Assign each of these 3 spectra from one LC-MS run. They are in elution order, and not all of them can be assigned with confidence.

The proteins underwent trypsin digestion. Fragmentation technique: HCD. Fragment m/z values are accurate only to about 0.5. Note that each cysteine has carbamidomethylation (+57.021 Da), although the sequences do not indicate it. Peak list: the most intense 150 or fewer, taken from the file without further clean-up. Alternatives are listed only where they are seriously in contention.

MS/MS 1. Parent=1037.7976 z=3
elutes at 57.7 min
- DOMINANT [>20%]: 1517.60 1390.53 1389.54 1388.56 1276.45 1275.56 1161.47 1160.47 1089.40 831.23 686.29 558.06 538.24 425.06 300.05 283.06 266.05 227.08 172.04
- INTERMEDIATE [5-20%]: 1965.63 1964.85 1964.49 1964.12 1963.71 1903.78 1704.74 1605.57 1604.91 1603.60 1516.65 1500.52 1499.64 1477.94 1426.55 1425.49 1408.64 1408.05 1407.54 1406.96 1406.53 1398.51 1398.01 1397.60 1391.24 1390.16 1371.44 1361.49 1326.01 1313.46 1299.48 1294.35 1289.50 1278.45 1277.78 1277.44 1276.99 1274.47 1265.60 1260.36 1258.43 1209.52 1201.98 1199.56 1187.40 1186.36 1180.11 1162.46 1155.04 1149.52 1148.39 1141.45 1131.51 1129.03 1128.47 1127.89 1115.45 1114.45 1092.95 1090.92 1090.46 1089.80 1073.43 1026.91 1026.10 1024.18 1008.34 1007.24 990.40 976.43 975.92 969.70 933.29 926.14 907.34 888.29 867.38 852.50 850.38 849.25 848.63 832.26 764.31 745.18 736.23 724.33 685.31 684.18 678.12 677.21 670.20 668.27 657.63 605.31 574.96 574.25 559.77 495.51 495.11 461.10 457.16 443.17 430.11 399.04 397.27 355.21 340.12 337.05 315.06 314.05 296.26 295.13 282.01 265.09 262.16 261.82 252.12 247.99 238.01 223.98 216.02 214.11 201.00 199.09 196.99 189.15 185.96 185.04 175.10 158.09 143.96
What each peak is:
175.10 y1
262.16 y2
425.06 y3
538.24 y4
685.31 y5
1089.40 y9
1160.47 y10
1275.56 y11
1388.56 y12
1516.65 y13
1603.60 y14
1704.74 y15
1128.47 y20(2+)
1406.53 y25(2+)
172.04 b2
300.05 b3
397.27 b4
199.09 b4(2+)
1148.39 b10
574.96 b10(2+)
1407.54 b13
976.43 b18(2+)
1425.49 b26(2+)
668.27 y5-NH3
1258.43 y11-NH3
1397.60 y25-H2O(2+)
282.01 b3-H2O
283.06 b3-NH3
724.33 b7-H2O
1187.40 b11-H2O
1289.50 b12-NH3
143.96 a2
1499.64 y13-NH3 or y27(2+)
1149.52 b10 13C
1161.47 y10 13C
1276.45 y11 13C
1389.54 y12 13C
Call: NGQPESEDKYGTTTSQLDAD(-h2o)GSYFLYSR
Estimated confidence: 75%
Could also be: NGQPESEDKYGTTTSQLDADGS(-h2o)YFLYSR [15%]
Same sequence; the site is what is uncertain.

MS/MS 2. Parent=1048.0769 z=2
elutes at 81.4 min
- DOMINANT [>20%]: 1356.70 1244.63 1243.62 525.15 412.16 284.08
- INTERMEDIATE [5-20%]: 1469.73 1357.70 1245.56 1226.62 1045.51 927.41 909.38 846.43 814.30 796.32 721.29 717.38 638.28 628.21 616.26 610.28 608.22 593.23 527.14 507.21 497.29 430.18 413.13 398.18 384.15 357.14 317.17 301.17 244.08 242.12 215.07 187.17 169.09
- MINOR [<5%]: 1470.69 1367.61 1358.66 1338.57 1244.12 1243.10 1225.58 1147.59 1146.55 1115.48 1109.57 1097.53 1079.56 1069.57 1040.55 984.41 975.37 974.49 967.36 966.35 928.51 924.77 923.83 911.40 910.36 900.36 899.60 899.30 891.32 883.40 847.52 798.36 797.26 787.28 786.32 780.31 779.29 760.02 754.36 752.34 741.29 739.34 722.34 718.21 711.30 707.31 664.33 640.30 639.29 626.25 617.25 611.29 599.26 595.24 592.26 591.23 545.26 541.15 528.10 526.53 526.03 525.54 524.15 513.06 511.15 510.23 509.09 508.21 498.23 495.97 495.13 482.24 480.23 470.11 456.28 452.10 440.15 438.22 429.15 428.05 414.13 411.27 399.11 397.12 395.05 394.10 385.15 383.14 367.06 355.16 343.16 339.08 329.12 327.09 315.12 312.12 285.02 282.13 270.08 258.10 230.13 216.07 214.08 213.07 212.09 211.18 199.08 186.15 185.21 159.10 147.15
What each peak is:
147.15 y1
317.17 y3
430.18 y4
616.26 y5
717.38 y6
846.43 y7
974.49 y8
1045.51 y9
1146.55 y10
1243.62 y11
1356.70 y12
1469.73 y13
215.07 b2
312.12 b3
383.14 b4
498.23 b5
626.25 b6
739.34 b7
242.12 y2-H2O
412.16 y4-H2O
1225.58 y11-H2O
1226.62 y11-NH3
480.23 b5-H2O
608.22 b6-H2O
721.29 b7-H2O
187.17 a2
284.08 a3
159.10 immonium W
413.13 y4-H2O 13C
617.25 y5 13C
718.21 y6 13C
847.52 y7 13C
1147.59 y10 13C
1357.70 y12 13C
1470.69 y13 13C
Call: TLPADQIIPTAQETWLGLK
Estimated confidence: 99%
Could also be: none in contention
Elemental formula: C96H155N23O29
Calculated mass: 2094.1361 Da

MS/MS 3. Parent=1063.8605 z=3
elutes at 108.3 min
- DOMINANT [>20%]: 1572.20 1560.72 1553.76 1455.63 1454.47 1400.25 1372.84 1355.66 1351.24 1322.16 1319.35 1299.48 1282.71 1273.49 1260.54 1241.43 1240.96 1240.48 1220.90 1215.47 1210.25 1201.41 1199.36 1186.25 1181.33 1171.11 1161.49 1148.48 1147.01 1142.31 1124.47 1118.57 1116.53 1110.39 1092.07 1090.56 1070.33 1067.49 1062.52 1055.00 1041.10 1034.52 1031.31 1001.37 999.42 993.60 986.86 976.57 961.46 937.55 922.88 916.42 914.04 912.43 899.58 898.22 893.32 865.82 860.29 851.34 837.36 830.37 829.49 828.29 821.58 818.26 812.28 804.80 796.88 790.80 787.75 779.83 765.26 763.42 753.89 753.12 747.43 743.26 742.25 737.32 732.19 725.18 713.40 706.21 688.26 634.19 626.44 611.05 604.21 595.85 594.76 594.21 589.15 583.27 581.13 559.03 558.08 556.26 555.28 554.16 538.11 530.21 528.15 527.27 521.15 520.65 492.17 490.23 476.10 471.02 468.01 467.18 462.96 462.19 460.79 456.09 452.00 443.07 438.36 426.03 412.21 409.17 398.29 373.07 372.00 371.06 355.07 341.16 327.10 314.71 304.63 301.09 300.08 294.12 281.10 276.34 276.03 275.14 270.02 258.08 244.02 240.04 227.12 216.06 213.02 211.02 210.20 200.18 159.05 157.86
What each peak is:
294.12 y2
604.21 y4
828.29 y6
999.42 y9
1240.48 y11
1355.66 y12
1454.47 y13
1553.76 y14
270.02 b2
341.16 b3
456.09 b4
527.27 b5
713.40 b6
898.22 b8
1124.47 b21(2+)
159.05 immonium W
Call: (carb)-LIADAWNAIPDNLDAVVDLQGGGHSYFFK
Estimated confidence: 40%
Could also be: none in contention